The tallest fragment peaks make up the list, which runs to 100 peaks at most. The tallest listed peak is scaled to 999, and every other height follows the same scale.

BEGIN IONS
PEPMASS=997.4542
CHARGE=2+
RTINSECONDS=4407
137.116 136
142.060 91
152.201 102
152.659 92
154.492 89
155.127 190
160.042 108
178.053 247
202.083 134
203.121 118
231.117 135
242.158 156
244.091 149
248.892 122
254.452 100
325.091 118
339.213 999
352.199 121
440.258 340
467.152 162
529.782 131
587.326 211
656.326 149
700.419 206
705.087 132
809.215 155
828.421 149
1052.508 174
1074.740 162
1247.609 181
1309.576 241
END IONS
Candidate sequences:
1. ENNSGMNSMETVLFTPSK(+8) 90%
Modifications: a heavy SILAC label on K18
Molecular formula: C76[13C]6H132N20[15N]2O31S2
Error: -3.7 ppm
Source protein: Inhibitor of Bruton tyrosine kinase (IBTK, Q9P2D0)
Precursor neutral mass: 1992.894 Da
Residues the ladder does not order: E1-N2, N3-V12
Peak identities:
137.116  y1-H2O
155.127  y1
202.083  internal NS
242.158  y2
244.091  b2
339.213  y3
440.258  y4
587.326  y5
700.419  y6

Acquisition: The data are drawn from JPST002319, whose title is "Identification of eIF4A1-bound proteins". The sample was obtained from Homo sapiens. The sample: strain: HEK293; material: cells; extract: streptavidin pulldown; silac mix: light naive cells vs heavy SBP-tagged eIF4A1-expressing cells. Proteins were cut into peptides with trypsin. Measured on Q Exactive.